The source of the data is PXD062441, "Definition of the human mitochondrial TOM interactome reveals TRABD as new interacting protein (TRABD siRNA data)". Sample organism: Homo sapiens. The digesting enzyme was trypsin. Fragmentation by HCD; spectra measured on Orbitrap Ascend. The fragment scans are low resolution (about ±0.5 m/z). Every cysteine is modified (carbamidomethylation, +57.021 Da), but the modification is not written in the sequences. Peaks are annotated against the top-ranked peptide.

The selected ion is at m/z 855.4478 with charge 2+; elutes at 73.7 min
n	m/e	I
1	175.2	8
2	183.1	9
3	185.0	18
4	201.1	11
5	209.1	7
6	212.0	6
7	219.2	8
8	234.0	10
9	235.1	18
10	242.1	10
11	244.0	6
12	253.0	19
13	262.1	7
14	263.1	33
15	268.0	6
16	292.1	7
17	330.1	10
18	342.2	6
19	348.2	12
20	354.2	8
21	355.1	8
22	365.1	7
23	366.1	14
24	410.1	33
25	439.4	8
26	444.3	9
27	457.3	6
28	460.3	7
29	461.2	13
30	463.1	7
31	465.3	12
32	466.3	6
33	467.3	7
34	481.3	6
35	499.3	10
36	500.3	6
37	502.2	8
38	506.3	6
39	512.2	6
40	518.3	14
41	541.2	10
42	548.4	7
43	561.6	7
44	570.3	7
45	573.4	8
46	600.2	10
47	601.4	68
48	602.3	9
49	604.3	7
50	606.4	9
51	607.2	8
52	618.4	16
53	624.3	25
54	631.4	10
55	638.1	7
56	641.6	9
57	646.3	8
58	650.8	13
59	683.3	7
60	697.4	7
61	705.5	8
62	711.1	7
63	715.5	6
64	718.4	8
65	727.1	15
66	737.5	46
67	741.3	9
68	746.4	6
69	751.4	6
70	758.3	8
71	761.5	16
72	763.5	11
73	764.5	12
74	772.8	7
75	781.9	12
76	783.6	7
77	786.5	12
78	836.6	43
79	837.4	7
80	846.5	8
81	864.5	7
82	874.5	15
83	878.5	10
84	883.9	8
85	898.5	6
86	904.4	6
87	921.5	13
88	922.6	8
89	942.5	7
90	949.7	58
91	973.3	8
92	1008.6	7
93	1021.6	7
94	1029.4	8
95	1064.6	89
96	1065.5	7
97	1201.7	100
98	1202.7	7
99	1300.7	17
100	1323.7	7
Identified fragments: 1201.7 y9+ | 1064.6 y8+ | 601.4 y9++ | 949.7 y7+ | 737.5 y5+ | 836.6 y6+ | 410.1 b3+ | 263.1 b2+ | 624.3 y4+ | 235.1 a2+ | 185.0 y1+ | 1300.7 y10+ | 618.4 a5+ | 761.5 b6+ | 874.5 b7+ | 650.8 y10++ | 461.2 y3+ | 348.2 y2+ | 781.9 y12++ | 763.5 b12++ | 330.1 y2-H2O+ | 606.4 y4-H2O+ | 444.3 y3-NH3+ | 846.5 precursor-H2O++ | 646.3 b5+ | 837.4 y6+ 13C | 1065.5 y8+ 13C | 1202.7 y9+ 13C | 481.3 a4+
Peptide call: FDFVHDLVLYLYR(+10)
Est. probability: 0.99
Alternative assignments: none
Modified residues: a heavy SILAC label on R13 | Elemental formula: C78[13C]6H118N14[15N]4O20 | Calculated mass: 1708.8852 Da | Explained intensity: 55% | Cleavages seen: 12 of 12 | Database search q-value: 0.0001 | Organism: Homo sapiens